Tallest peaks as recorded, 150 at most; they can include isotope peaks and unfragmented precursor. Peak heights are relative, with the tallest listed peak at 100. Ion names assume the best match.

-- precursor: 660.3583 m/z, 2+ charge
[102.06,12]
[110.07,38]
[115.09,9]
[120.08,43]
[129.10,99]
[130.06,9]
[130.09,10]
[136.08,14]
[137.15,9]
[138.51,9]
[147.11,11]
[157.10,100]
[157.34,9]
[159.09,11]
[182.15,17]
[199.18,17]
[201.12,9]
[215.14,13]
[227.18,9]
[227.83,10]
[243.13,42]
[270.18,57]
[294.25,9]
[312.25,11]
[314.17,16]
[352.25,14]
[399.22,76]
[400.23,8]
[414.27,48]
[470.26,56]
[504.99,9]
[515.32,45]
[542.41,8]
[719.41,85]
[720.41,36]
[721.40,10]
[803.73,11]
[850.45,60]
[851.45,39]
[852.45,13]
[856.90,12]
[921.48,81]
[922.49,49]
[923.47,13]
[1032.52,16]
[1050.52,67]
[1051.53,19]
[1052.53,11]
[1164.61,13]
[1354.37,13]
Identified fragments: 147.11 [y1] | 414.27 [y4] | 515.32 [y5] | 719.41 [y7] | 850.45 [y8] | 921.48 [y9] | 157.10 [b1] | 270.18 [b2] | 399.22 [b3] | 470.26 [b4] | 130.09 [y1-17] | 1032.52 [y10-18] | 129.10 [a1] | 215.14 [internal IE-28] | 243.13 [internal IE] | 314.17 [internal IEA] | 102.06 [imm. E] | 120.08 [imm. F] | 400.23 [b3 13C] | 720.41 [y7 13C] | 922.49 [y9 13C]
Candidate sequences:
1. (carb)-IIEAMGFTGPLK - 0.99
Modifications: carbamylation on the N-terminus; Elemental formula: C60H98N14O17S; Calculated monoisotopic mass: 1318.6955 Da; Species: Homo sapiens; Measured neutral mass: 1318.702 Da; Stretches of unproven order: G6-F7, G9-L11

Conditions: Source organism: Homo sapiens. Sample conditions: strain: U2OS; treatment: untreated; time: 0 h; extract: His10-SUMO-2 conjugate purification (denaturing). Enzymatic digestion was performed using trypsin. The experiment used HCD for fragmentation.